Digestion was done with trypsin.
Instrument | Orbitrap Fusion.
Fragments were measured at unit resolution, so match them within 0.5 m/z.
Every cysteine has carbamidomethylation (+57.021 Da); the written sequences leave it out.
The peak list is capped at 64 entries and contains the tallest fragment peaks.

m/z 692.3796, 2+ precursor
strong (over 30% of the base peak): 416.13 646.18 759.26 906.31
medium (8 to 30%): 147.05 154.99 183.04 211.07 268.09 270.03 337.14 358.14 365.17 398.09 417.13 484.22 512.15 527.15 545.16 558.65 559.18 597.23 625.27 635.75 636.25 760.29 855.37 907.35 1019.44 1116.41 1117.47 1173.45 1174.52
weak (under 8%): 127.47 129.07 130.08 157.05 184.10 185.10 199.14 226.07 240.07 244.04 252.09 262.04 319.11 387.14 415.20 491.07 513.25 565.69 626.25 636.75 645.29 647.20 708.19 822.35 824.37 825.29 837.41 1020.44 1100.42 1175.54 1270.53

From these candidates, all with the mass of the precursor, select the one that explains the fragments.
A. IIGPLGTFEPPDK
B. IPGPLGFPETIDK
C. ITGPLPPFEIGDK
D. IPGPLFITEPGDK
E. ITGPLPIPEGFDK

Option D.

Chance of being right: 99%
Ion assignments:
mz,ion
129.07,y1-H2O+
147.05,y1+
183.04,a2+
211.07,b2+
240.07,a3+
244.04,y2-H2O+
262.04,y2+
268.09,b3+
319.11,y3+
337.14,a4+
365.17,b4+
398.09,y4-H2O+
416.13,y4+
417.13,y4+ isotope
527.15,y5-H2O+
545.16,y5+
558.65,y10++
625.27,b6+
626.25,b6+ isotope
636.25,y12++
646.18,y6+
647.20,y6+ isotope
759.26,y7+
760.29,y7+ isotope
822.35,b8-NH3+
906.31,y8+
907.35,y8+ isotope
1019.44,y9+
1020.44,y9+ isotope
1116.41,y10+
1173.45,y11+
1174.52,y11+ isotope
1270.53,y12+